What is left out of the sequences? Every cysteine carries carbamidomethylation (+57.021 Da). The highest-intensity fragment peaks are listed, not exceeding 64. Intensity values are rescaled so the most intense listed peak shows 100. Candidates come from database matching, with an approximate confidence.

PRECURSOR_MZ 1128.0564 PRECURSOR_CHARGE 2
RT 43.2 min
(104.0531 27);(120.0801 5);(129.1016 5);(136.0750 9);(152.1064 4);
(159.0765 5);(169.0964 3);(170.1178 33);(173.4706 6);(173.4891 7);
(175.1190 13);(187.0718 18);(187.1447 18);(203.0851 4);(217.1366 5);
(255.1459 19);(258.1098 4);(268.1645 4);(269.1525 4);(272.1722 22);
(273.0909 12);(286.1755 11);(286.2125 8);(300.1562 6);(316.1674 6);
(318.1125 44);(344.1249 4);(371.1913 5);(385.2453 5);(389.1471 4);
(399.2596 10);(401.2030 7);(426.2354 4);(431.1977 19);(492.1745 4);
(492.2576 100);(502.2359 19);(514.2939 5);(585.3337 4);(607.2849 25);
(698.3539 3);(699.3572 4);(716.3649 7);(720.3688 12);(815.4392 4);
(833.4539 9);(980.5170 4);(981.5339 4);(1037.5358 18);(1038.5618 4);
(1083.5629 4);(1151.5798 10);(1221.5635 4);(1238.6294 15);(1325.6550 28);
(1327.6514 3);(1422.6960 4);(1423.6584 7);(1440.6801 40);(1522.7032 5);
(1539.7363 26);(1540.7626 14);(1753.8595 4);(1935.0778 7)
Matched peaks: imm. M 104.0531, imm. F 120.0801, imm. Y 136.0750, a2 159.0765, y1 175.1190, b2 187.0718, int(AM) 203.0851, y2-NH3 255.1459, y2 272.1722, int(AK[+86.0368]) 286.1755, int(AML) 316.1674, b3 318.1125, int(AK[+86.0368]V) 385.2453, int(LAK[+86.0368]) 399.2596, b4 431.1977, y4 492.2576, b5 502.2359, y5 607.2849, b6-H2O 698.3539, b6 716.3649, y6 720.3688, b7 815.4392, y7 833.4539, y8 980.5170, y9 1037.5358, y10 1151.5798, y11 1238.6294, y12 1325.6550, y13-NH3 1423.6584, y13 1440.6801, y14-NH3 1522.7032, y14 1539.7363, y15 1753.8595
What it could be:
  DAMLAK[+86.0368]VDSSNGFLIDGYPR | very likely, 90%
Mods: hydroxyisobutyrylation on K6
Error: +1.9 ppm
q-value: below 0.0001
Protein's organism: Mus musculus
Measured neutral mass: 2254.098 Da

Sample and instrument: Species sampled: Mus musculus. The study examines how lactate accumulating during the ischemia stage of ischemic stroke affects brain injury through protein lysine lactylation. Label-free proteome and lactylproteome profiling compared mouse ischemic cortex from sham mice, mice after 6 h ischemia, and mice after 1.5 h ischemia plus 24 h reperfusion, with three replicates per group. enzyme=trypsin. MS/MS on Q Exactive Plus, fragmentation by HCD.